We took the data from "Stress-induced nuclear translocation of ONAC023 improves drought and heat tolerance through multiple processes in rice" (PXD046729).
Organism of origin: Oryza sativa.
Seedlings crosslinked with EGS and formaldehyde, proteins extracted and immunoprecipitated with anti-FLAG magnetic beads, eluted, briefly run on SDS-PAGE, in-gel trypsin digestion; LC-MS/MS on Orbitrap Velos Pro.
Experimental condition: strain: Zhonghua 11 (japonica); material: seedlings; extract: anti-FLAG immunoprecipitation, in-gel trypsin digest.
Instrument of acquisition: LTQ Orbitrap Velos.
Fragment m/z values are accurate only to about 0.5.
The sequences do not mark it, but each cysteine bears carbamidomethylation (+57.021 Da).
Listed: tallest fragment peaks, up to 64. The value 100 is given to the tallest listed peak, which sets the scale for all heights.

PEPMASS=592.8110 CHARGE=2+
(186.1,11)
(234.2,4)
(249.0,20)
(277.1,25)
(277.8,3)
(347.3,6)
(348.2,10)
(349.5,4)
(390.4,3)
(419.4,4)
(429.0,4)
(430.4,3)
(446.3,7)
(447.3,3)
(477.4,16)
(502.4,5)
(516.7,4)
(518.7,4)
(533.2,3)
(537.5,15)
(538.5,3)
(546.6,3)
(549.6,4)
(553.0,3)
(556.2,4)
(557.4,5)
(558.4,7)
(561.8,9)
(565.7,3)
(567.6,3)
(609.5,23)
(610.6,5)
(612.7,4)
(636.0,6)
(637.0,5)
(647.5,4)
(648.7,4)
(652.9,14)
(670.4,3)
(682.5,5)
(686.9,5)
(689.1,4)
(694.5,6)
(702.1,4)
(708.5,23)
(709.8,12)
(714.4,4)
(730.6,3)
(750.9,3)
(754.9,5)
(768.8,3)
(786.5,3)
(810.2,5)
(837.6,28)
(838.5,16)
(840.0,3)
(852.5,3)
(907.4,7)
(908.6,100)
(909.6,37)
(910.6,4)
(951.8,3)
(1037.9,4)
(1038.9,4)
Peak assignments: b(3) = 348.2, y(3) = 446.3, y(4)-H2O = 557.4, y(4)-NH3 = 558.4, y(6) = 837.6, y(6) isotope = 838.5, y(7)-NH3 = 907.4
Top candidate: FLSVYEK[Acetyl]EK
Certainty: medium, 80%
Other possibilities: FLSVYEKEK[Acetyl] (very low, 15%)
Positional isomers that this scan does not fully resolve.
Neutral mass: 1183.607 Da